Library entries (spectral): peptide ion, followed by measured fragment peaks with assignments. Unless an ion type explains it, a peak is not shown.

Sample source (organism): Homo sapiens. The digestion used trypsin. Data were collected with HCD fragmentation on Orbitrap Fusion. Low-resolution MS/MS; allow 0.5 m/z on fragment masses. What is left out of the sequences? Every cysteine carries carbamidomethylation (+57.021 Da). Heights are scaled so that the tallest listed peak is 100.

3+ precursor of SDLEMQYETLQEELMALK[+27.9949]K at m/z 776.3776
{130.04, 18} (y_1-NH3)
{136.12, 35} (Imm-Y)
{146.99, 32} (y_1)
{203.06, 27} (b_2)
{303.22, 53} (y_2)
{316.18, 33} (b_3)
{416.31, 49} (y_3)
{427.17, 15} (b_4-H2O)
{445.21, 61} (b_4)
{487.35, 96} (y_4)
{488.29, 18} (y_4 isotope)
{550.38, 22} (y_9-H2O(2+))
{559.55, 18} (y_9(2+))
{576.27, 22} (b_5)
{618.40, 98} (y_5)
{619.45, 29} (y_5 isotope)
{686.40, 17} (b_6-H2O)
{704.36, 44} (b_6)
{705.31, 17} (b_6 isotope)
{731.46, 71} (y_6)
{732.49, 18} (y_6 isotope)
{860.55, 59} (y_7)
{861.57, 25} (y_7 isotope)
{989.62, 100} (y_8)
{990.58, 45} (y_8 isotope)
{996.48, 22} (b_8)
{997.48, 16} (b_8 isotope)
{1097.53, 30} (b_9)
{1099.59, 15} (y_9-H2O)
{1117.60, 51} (y_9)
{1118.73, 40} (y_9 isotope)
{1230.74, 20} (y_10)
{1331.81, 18} (y_11)
Assignment confidence: fairly confident

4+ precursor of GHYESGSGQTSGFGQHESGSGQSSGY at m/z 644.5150
{120.06, 23} (Imm-F)
{136.05, 77} (Imm-Y)
{182.06, 75} (y_1)
{195.09, 41} (b_2)
{239.15, 100} (y_2)
{326.21, 15} (y_3)
{358.33, 16} (b_3)
{388.16, 17} (b_8(2+))
{487.27, 22} (b_4)
{502.73, 31} (b_10(2+))
{541.36, 19} (y_5)
{574.34, 16} (b_5)
{613.27, 23} (b_6-H2O)
{631.37, 22} (b_6)
{640.83, 20} (y_13(2+))
{648.31, 19} (b_13(2+))
{700.28, 26} (b_7-H2O)
{718.41, 34} (b_7)
{719.33, 14} (b_7 isotope)
{775.34, 20} (b_8)
{874.23, 15} (b_17(2+))
{903.38, 24} (b_9)
{904.39, 16} (b_9 isotope)
{917.53, 18} (b_18(2+))
{937.10, 15} (b_19-H2O(2+))
{989.76, 23} (b_20(2+))
{1017.97, 20} (b_21(2+))
Assignment confidence: confident

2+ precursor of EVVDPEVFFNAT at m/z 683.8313
{173.10, 7} (y_2-H2O)
{191.17, 7} (y_2)
{201.14, 18} (a_2)
{211.16, 4} (b_2-H2O)
{229.22, 100} (b_2)
{287.21, 4} (y_3-H2O)
{310.24, 4} (b_3-H2O)
{425.26, 4} (b_4-H2O)
{435.22, 4} (y_4-NH3)
{540.36, 4} (b_5)
{582.39, 4} (y_5-NH3)
{599.32, 4} (y_5)
{669.46, 7} (b_6)
{750.47, 4} (b_7-H2O)
{768.43, 10} (b_7)
{769.40, 4} (b_7 isotope)
{915.62, 10} (b_8)
{916.64, 4} (b_8 isotope)
{1120.70, 6} (y_10-H2O)
{1138.67, 14} (y_10)
{1139.62, 5} (y_10 isotope)
Assignment confidence: confident

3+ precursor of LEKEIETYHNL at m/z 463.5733
{110.22, 23} (Imm-H)
{132.06, 29} (y_1)
{136.06, 40} (Imm-Y)
{215.13, 56} (a_2)
{243.12, 27} (b_2)
{366.21, 18} (y_3-NH3)
{383.26, 60} (y_3)
{384.18, 20} (y_3 isotope)
{457.62, 29} (prec-H2O(3+))
{472.32, 20} (a_4)
{482.33, 37} (b_4-H2O)
{500.22, 63} (b_4)
{501.23, 22} (b_4 isotope)
{546.27, 32} (y_4)
{573.70, 38} (y_9(2+))
{613.28, 22} (b_5)
{629.49, 100} (b_10(2+))
{638.46, 64} (y_10(2+))
{647.34, 72} (y_5)
{648.31, 20} (y_5 isotope)
{758.41, 31} (y_6-H2O)
{776.38, 40} (y_6)
{889.51, 26} (y_7)
Assignment confidence: confident